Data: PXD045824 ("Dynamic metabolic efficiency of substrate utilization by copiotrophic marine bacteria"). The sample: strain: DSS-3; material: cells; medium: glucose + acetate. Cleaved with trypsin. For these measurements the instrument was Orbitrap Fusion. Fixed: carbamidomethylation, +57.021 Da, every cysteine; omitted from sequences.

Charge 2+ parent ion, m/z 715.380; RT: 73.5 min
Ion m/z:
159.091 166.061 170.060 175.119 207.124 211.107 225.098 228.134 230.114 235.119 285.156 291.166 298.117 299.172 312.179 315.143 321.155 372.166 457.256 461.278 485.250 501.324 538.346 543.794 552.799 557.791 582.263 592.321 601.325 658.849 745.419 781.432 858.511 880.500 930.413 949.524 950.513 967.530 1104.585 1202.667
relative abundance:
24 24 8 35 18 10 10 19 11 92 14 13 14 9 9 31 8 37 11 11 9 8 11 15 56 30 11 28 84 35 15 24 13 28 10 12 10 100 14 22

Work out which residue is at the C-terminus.
Residue: arginine (R).

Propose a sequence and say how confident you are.
1. IDPHSVNELLHR (firm, 99%)

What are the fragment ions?
| m/z | ion |
|---|---|
| 175.119 | y1 |
| 207.124 | int. PH-CO |
| 211.107 | b2-H2O |
| 225.098 | int. HS |
| 235.119 | int. PH |
| 312.179 | y2 |
| 538.346 | y4 |
| 543.794 | y9-H2O++ |
| 552.799 | y9++ |
| 592.321 | y10-H2O++ |
| 601.325 | y10++ |
| 781.432 | y6 |
| 880.500 | y7 |
| 949.524 | y8-H2O |
| 950.513 | y8-NH3 |
| 967.530 | y8 |
| 1104.585 | y9 |

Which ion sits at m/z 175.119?
Ion y1 is the peak at m/z 175.119: the last residue (R), charge 1+.

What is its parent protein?
Pyruvate, phosphate dikinase (ppdK, Q5LTQ4, Ruegeria pomeroyi), residues 339 to 350.